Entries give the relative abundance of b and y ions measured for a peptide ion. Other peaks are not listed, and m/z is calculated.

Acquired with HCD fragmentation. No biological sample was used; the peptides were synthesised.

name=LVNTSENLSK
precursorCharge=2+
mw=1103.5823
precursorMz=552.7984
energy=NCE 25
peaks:
    147.113  2 <y1>
    213.160  42 <b2>
    234.145  4 <y2>
    327.203  7 <b3>
    428.250  2 <b4>
    446.722  6 <y8 2+>
    461.272  2 <y4>
    496.256  3 <y9 2+>
    590.314  4 <y5>
    677.346  16 <y6>
    778.394  17 <y7>
    892.437  100 <y8>
    991.505  6 <y9>

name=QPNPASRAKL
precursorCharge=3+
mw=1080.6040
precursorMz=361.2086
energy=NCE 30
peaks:
    132.102  21 <y1>
    226.119  1 <b2>
    244.171  1 <y4 2+>
    260.197  6 <y2>
    287.687  4 <y5 2+>
    323.206  9 <y6 2+>
    331.234  1 <y3>
    371.732  100 <y7 2+>
    411.714  21 <b8 2+>
    428.754  7 <y8 2+>
    475.762  63 <b9 2+>
    487.335  2 <y4>
    574.367  58 <y5>
    645.404  51 <y6>
    742.457  23 <y7>
    856.500  3 <y8>

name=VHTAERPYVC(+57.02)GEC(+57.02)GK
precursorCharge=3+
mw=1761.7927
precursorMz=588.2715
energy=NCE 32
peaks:
    147.113  10 <y1>
    204.134  15 <y2>
    237.135  60 <b2>
    338.182  5 <b3>
    364.165  22 <y3>
    493.208  2 <y4>
    550.229  6 <y5>
    613.276  4 <y10 2+>
    635.803  1 <b11 2+>
    677.798  3 <y11 2+>
    700.325  2 <b12 2+>
    710.260  8 <y6>
    713.316  22 <y12 2+>
    763.840  100 <y13 2+>
    809.328  4 <y7>
    832.369  4 <y14 2+>
    1069.444  6 <y9>

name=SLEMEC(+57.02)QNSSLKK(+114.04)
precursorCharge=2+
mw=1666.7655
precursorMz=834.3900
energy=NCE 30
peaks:
    201.123  85 <b2>
    261.156  62 <y1>
    330.166  100 <b3>
    389.251  74 <y2>
    461.206  19 <b4>
    502.335  24 <y3>
    539.769  9 <y8 2+>
    589.367  29 <y4>
    590.249  11 <b5>
    604.290  5 <y9 2+>
    669.811  17 <y10 2+>
    676.399  41 <y5>
    734.332  15 <y11 2+>
    750.280  8 <b6>
    790.442  52 <y6>
    878.338  5 <b7>
    918.500  22 <y7>
    992.381  6 <b8>
    1078.531  83 <y8>
    1207.574  59 <y9>
    1338.614  41 <y10>
    1467.657  15 <y11>

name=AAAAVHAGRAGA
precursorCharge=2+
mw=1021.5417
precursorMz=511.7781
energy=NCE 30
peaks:
    143.081  15 <b2>
    214.119  35 <b3>
    285.156  39 <b4>
    320.170  58 <y7 2+>
    369.704  14 <y8 2+>
    384.224  11 <b5>
    405.222  20 <y9 2+>
    431.236  21 <y5>
    440.741  47 <y10 2+>
    476.260  26 <y11 2+>
    502.273  54 <y6>
    521.283  18 <b6>
    639.332  100 <y7>
    738.401  30 <y8>
    809.438  14 <y9>
    880.475  12 <y10>

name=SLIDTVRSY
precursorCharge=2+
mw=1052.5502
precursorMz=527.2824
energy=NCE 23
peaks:
    182.081  74 <y1>
    201.123  70 <b2>
    269.113  8 <y2>
    314.207  19 <b3>
    393.229  1 <b7 2+>
    425.214  8 <y3>
    427.224  31 <y7 2+>
    429.234  7 <b4>
    436.745  9 <b8 2+>
    483.766  2 <y8 2+>
    524.283  11 <y4>
    530.282  4 <b5>
    625.330  28 <y5>
    740.357  97 <y6>
    785.452  9 <b7>
    853.441  100 <y7>
    872.484  37 <b8>